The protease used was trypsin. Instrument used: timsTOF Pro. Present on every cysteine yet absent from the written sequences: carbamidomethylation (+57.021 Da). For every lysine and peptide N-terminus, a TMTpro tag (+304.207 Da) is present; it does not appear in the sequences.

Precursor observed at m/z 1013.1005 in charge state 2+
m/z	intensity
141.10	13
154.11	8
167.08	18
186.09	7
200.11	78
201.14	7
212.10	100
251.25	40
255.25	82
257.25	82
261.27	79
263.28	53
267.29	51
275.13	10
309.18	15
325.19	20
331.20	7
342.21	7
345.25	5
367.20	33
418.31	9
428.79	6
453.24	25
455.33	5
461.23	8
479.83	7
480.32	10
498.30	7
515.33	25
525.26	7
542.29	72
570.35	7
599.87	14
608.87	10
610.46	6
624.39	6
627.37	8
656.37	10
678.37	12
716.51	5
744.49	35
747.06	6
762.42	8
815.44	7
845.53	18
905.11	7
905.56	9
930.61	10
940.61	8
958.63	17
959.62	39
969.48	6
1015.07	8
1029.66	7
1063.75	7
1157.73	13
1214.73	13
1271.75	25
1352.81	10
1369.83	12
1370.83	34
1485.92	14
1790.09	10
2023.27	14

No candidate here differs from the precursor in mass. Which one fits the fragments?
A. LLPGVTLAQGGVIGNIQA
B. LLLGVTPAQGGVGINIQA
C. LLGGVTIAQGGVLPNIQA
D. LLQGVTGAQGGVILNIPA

Which one? C, LLGGVTIAQGGVLPNIQA. Counting the matched b and y ions gives 1 for A, 1 for B, 10 for C and 0 for D.

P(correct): 99%
Fragment ions:
- 331.20: y3
- 542.29: y5
- 744.49: b5
- 845.53: b6
- 958.63: b7
- 1029.66: b8
- 1157.73: b9
- 1214.73: b10
- 1271.75: b11
- 1370.83: b12
- 525.26: y5-NH3
- 940.61: b7-H2O
- 1352.81: b12-H2O
- 1790.09: b16-H2O
- 325.19: LPN internal
- 453.24: PNIQ internal